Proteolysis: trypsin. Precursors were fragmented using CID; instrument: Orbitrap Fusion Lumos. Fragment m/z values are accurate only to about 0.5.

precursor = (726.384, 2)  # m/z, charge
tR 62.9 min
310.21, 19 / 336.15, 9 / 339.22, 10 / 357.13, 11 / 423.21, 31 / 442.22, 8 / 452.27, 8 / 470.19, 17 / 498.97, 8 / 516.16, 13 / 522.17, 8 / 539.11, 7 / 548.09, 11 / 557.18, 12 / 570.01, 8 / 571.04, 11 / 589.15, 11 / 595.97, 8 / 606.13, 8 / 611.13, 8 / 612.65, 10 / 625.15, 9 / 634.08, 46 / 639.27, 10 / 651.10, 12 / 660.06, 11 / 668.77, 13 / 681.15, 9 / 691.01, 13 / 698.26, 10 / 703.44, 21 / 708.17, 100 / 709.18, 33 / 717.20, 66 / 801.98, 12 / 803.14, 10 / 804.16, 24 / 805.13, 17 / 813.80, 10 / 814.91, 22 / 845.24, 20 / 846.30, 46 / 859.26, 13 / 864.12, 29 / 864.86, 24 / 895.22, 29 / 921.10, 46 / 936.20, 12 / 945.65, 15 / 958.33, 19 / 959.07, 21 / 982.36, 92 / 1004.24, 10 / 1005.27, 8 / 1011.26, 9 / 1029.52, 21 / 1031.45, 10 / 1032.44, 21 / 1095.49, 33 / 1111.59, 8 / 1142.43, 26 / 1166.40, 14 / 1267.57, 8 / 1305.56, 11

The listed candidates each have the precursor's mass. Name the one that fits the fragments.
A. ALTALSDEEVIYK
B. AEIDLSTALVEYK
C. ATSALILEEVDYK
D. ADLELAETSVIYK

Answer: A, ALTALSDEEVIYK. Matched b and y ion counts: 18 for A, 6 for B, 6 for C and 7 for D.

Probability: 99%
Fragment assignments: y2 at 310.21 | b4-H2O at 339.22 | b4 at 357.13 | y3 at 423.21 | a5 at 442.22 | b5-H2O at 452.27 | b5 at 470.19 | y4 at 522.17 | b6 at 557.18 | y11 2+ at 634.08 | y5 at 651.10 | y12 2+ at 691.01 | prec-H2O 2+ at 717.20 | y7 at 895.22 | y8 at 982.36 | b10 at 1029.52 | y9 at 1095.49 | b11 at 1142.43 | y10 at 1166.40 | y11 at 1267.57 | b12 at 1305.56